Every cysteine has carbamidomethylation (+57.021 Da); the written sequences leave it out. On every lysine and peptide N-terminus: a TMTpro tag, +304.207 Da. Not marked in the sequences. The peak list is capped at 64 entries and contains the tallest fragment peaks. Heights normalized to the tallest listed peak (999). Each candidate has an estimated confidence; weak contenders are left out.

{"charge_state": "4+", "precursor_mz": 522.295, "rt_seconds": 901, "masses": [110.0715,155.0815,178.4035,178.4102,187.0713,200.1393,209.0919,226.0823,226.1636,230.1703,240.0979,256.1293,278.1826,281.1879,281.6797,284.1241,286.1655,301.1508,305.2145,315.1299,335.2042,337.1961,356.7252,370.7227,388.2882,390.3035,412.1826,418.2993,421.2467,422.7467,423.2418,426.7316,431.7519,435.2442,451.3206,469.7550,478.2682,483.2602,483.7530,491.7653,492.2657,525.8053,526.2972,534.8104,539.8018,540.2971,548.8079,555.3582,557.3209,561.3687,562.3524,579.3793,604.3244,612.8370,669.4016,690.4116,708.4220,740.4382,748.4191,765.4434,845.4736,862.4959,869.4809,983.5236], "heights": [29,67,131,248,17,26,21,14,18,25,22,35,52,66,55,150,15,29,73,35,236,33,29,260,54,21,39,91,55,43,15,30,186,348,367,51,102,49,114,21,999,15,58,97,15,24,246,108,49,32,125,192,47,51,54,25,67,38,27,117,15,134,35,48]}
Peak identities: 492.2657 [b(6)²⁺], 451.3206 [y(1)], 435.2442 [b(5)²⁺], 370.7227 [b(4)²⁺], 548.8079 [b(7)²⁺], 335.2042 [b(3)²⁺], 579.3793 [y(2)], 431.7519 [y(5)²⁺], 284.1241 [int(PGE)], 862.4959 [y(5)], 562.3524 [y(2)-NH3], 765.4434 [y(4)], 483.7530 [b(6)-NH3²⁺], 555.3582 [b(2)], 418.2993 [b(1)], 305.2145 [intact tag], 708.4220 [y(3)], 155.0815 [int(PG)], 281.6797 [y(2)-NH3²⁺], 669.4016 [b(3)], 278.1826 [b(2)²⁺], 612.8370 [b(8)²⁺], 483.2602 [b(6)-H2O²⁺], 983.5236 [b(6)], 604.3244 [b(8)-NH3²⁺], 422.7467 [y(5)-H2O²⁺], 412.1826 [int(QPGE)], 740.4382 [b(4)], 315.1299 [int(NAE)], 869.4809 [b(5)], 561.3687 [y(2)-H2O], 426.7316 [b(5)-NH3²⁺], 110.0715 [imm. H], 748.4191 [y(4)-NH3], 690.4116 [y(3)-H2O], 540.2971 [b(7)-NH3²⁺], 390.3035 [a(1)], 226.1636 [y(1)²⁺], 187.0713 [int(GE)], 845.4736 [y(5)-NH3], 423.2418 [y(5)-NH3²⁺], 539.8018 [b(7)-H2O²⁺]
Likeliest peptide: IHNAENIQPGEQK, 99%
Chemical formula: C78[13C]14H150N22[15N]4O28
Calculated monoisotopic mass: 2085.1464 Da
Share of listed intensity explained: 80%
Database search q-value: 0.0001
Protein: Eukaryotic translation initiation factor 4 gamma 1 (EIF4G1, Q04637)
Position in protein: 581-593
Residues whose order the peaks leave open: none

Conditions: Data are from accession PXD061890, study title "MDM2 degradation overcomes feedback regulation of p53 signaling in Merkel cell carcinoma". Material from Homo sapiens was analysed. The proteins underwent trypsin digestion. Mass spectrometer: Orbitrap Fusion Lumos. Fragmentation method: HCD.